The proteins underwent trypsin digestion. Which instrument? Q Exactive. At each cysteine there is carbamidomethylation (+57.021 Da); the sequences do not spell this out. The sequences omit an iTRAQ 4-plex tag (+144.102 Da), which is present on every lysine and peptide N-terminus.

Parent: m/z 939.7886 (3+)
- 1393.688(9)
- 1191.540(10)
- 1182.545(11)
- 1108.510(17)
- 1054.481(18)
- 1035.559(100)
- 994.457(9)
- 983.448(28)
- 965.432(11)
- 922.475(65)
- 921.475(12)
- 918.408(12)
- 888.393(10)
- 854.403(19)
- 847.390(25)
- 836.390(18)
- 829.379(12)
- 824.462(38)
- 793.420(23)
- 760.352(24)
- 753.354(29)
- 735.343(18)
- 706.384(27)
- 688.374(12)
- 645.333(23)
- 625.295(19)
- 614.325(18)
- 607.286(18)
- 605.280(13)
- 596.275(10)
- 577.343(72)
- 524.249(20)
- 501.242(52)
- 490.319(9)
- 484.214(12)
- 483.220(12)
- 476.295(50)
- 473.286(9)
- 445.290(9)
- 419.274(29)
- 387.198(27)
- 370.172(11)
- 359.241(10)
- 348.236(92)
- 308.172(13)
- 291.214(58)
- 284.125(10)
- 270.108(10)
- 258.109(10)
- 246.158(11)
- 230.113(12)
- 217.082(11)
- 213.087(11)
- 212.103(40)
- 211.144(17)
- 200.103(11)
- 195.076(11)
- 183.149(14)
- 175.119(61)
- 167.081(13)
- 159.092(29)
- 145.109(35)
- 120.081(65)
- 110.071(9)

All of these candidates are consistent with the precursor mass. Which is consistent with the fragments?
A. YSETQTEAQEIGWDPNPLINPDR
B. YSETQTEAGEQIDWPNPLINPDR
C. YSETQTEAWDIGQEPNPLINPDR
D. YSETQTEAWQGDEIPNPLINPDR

A: YSETQTEAQEIGWDPNPLINPDR.

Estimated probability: 0.99
Fragment assignments: whole tag (145.109) | W immonium (159.092) | y1 (175.119) | b1 (308.172) | y3-NH3 (370.172) | y3 (387.198) | y4-NH3 (484.214) | y4 (501.242) | b3 (524.249) | b4-H2O (607.286) | y5 (614.325) | b4 (625.295) | b5-H2O (735.343) | b5 (753.354) | y7 (824.462) | b6-H2O (836.390) | b6 (854.403) | y8-NH3 (921.475) | b7-H2O (965.432) | b7 (983.448) | y9 (1035.559) | b8 (1054.481) | b9 (1182.545) | y12 (1393.688)